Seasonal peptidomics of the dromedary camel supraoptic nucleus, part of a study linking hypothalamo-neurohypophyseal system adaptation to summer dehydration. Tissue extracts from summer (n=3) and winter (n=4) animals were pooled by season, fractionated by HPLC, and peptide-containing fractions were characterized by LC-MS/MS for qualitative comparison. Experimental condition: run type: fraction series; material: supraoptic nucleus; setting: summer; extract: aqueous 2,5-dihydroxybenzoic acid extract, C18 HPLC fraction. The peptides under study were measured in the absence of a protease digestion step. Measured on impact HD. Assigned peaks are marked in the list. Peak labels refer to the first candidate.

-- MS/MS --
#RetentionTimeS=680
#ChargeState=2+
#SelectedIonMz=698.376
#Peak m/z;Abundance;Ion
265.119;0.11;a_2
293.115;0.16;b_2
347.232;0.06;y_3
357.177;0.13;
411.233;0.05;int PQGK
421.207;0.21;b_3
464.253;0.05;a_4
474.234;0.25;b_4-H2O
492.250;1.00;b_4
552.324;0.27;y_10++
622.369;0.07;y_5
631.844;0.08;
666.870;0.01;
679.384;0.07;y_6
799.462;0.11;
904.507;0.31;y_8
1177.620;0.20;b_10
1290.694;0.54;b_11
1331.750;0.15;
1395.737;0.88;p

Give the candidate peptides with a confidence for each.
YEKAPQGKM[Oxidation]KLS
Assignment confidence: 99%

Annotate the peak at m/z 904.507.
Peak at m/z 904.507, assigned y_8: the last 8 residues (PQGKMKLS), charge 1+.